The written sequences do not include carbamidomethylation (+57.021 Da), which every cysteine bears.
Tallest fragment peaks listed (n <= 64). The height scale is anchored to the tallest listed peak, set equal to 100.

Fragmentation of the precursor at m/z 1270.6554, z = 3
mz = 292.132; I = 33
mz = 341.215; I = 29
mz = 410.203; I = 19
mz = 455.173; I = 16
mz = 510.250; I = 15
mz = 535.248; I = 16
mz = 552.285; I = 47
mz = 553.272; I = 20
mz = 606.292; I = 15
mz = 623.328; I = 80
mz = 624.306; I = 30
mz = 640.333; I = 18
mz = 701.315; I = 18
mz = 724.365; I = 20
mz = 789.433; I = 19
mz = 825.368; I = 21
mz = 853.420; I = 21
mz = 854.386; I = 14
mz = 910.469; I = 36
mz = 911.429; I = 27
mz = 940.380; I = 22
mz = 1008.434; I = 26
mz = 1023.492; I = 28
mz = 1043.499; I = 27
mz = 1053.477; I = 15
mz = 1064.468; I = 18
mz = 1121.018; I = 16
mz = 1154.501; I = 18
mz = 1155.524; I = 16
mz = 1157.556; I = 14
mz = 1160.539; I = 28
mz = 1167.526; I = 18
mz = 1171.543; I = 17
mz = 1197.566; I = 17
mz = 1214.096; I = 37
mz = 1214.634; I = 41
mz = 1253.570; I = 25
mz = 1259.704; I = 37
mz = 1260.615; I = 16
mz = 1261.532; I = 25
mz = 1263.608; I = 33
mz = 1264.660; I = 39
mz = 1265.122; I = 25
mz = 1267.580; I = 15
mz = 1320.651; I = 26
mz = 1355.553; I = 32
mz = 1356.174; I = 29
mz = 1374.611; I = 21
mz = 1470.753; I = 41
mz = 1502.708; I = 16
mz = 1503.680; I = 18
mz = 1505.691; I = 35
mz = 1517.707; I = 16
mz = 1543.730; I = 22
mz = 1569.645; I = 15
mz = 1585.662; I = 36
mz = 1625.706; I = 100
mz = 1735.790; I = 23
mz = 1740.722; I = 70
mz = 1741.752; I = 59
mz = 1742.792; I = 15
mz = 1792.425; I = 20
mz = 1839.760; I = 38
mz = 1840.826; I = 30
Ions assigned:
510.250 y4
623.328 y5 +L
853.420 y7 +ET
1502.708 y13
1121.018 y19^2
1214.096 y21^2 +SV
1263.608 y22^2 +V
341.215 b3 +QVI
640.333 b6 +NNA
1171.543 b11
1470.753 b14 +IVS
1543.730 b28^2
552.285 b5-NH3
854.386 b8-NH3
1154.501 b11-NH3
1267.580 b12-NH3
First choice: QVINNACATQAIVSVLLNCTHQDVHLGETLSEFK
Probability: 90%
PTMs: only the fixed ones
Calculated monoisotopic mass: 3808.8876 Da
Precursor error: +14.9 ppm
Bond coverage: 12 of 33
Protein: Ubiquitin carboxyl-terminal hydrolase isozyme L5 (UCHL5, Q9Y5K5)
Position in protein: 82-115
Taxon: Homo sapiens
Residues the ladder does not order: Q1-I3, N4-A6, C7-A11, L16-H21, Q22-G27, S31-K34

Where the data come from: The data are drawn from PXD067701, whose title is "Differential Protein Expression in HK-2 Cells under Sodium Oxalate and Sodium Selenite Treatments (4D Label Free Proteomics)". The sample was taken from Homo sapiens. Recorded for this sample: strain: HK-2; material: cells. Proteolytic enzyme: trypsin. Measured on Q Exactive (HCD).